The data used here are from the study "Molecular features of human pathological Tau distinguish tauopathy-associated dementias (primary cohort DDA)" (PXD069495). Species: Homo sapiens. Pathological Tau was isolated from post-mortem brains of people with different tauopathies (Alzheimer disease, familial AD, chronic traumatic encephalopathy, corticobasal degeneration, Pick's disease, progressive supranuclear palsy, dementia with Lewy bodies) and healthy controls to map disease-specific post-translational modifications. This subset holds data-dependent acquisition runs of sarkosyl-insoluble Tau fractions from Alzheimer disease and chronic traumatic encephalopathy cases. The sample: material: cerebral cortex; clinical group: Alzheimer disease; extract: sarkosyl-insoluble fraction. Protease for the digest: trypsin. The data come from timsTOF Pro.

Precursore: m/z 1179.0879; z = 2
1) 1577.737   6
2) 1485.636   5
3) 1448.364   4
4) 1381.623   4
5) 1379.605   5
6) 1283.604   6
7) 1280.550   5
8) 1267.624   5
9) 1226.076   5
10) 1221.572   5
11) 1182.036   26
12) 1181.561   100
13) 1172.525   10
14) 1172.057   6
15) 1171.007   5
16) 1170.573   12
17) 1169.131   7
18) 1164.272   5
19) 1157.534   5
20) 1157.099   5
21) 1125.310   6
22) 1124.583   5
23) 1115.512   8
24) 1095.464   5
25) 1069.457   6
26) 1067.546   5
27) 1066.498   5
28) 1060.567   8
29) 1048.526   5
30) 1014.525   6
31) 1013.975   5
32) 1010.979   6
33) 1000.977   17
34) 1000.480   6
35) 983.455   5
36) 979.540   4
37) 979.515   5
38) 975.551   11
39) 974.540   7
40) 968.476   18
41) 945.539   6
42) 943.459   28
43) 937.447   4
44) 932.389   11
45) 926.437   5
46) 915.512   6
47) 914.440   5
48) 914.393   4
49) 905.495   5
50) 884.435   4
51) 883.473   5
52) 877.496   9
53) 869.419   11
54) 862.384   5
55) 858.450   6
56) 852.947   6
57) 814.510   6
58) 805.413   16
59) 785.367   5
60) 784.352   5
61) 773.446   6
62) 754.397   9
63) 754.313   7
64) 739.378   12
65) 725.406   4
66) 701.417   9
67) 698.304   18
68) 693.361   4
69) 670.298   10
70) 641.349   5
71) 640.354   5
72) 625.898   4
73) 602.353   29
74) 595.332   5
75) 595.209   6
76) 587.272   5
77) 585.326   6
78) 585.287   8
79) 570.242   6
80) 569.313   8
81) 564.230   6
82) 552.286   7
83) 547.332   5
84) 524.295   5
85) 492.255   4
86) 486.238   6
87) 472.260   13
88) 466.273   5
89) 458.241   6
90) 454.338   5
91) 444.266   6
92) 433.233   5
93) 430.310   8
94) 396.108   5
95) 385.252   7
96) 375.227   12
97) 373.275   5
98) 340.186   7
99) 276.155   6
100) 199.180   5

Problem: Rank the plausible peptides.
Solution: LLMNPANDGGQWDMLVNIVEK - 99%

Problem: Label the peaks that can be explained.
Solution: 602.35 y5, 943.46 y17(2+), 472.26 b4, 1170.57 parent-NH3(2+), 375.23 y3, 869.42 b8, 701.42 y6, 754.40 b7, 569.31 b5, 1060.57 y9, 552.29 b5-NH3, 585.33 y5-NH3, 276.16 y2, 444.27 a4, 945.54 y8, 814.51 y7, 458.24 int MLVN, 1000.48 y18(2+), 926.44 b9, 983.46 b10, 1280.55 b12-NH3, 199.18 a2, 640.35 b6

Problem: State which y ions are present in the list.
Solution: y2, y3, y5, y6, y7, y8, y9, y17 and y18.

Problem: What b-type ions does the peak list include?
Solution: b4, b5, b6, b7, b8, b9 and b10.

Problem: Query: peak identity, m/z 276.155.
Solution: That peak, m/z 276.155, is y2: the last 2 residues (EK), charge 1+.